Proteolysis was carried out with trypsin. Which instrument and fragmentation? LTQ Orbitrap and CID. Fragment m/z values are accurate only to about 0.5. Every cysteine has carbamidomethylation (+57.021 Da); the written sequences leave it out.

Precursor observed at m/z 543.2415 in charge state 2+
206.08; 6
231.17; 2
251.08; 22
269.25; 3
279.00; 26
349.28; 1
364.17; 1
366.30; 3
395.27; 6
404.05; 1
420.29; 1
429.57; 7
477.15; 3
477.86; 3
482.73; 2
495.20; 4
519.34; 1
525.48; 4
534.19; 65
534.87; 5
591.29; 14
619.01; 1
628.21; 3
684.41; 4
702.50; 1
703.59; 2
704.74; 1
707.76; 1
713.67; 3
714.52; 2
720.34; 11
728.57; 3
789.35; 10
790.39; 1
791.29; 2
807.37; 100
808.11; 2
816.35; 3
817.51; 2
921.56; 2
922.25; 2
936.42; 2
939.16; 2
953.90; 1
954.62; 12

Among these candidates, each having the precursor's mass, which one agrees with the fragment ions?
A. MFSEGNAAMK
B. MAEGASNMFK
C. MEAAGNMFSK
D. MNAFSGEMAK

(A)
Totals of matched b and y ions: 14 for A, 4 for B, 3 for C and 6 for D.

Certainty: 0.99
Explained peaks: 251.08 a2; 279.00 b2; 366.30 b3; 395.27 y8-H2O^2; 477.15 b4-H2O; 477.86 y9^2; 495.20 b4; 591.29 y6; 720.34 y7; 789.35 y8-H2O; 791.29 b8-NH3; 807.37 y8; 954.62 y9